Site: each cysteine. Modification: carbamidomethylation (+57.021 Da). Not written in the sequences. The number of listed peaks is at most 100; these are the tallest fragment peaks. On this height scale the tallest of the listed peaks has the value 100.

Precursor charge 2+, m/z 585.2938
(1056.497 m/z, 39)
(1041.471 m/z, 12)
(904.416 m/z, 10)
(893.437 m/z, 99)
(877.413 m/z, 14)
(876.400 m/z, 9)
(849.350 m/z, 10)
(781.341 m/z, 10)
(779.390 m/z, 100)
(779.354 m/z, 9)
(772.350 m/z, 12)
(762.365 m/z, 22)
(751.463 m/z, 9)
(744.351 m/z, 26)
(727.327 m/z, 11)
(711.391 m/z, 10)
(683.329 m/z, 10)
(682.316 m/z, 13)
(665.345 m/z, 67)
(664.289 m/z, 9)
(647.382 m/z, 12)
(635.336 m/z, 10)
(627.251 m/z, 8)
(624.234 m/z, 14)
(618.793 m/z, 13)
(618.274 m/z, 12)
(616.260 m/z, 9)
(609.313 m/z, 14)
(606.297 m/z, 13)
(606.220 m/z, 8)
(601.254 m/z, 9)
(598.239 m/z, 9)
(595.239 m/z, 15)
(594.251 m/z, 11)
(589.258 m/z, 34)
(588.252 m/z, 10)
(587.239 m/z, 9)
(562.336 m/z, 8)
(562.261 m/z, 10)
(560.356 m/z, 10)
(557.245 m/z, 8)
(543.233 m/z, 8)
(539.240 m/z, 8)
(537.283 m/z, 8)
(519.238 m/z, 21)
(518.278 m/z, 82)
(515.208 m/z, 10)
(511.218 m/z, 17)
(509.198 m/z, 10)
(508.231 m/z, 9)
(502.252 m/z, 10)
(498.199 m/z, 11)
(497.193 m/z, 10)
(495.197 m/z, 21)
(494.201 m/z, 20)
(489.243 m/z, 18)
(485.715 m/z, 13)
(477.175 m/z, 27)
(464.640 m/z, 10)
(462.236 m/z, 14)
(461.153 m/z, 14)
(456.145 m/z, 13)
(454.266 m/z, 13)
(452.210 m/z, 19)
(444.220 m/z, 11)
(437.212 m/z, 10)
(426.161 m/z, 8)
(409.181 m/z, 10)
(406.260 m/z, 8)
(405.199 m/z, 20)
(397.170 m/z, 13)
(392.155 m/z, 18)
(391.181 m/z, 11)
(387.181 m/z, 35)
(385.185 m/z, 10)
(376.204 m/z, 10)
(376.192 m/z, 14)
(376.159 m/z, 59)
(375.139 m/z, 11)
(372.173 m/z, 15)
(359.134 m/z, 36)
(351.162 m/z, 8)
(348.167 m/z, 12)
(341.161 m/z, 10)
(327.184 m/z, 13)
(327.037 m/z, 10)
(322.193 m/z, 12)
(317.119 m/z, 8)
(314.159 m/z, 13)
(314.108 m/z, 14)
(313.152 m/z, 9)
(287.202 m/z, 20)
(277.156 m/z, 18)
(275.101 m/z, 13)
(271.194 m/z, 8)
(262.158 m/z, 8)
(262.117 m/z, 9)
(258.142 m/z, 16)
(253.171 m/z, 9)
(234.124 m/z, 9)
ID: IYNNFLEEK
Conf.: 0.99
Also possible: none
Modifications: none
Calculated monoisotopic mass: 1168.5764 Da
Precursor mass error: -2.9 ppm
Cleavages seen: 6 of 8
Precursor neutral mass: 1168.573 Da
Peaks accounted for:
779.390: y6
893.437: y7
518.278: y4
665.345: y5
376.159: internal-NNF
1056.497: y8
387.181: y3-18
762.365: y6-17
405.199: y3
489.243: internal-NNFL
277.156: b2
392.155: internal-YNN
258.142: y2-18
372.173: internal-LEE
877.413: b7-17
876.400: y7-17

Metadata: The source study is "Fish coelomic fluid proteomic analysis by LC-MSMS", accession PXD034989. The protease here was trypsin. Acquisition instrument: timsTOF Pro.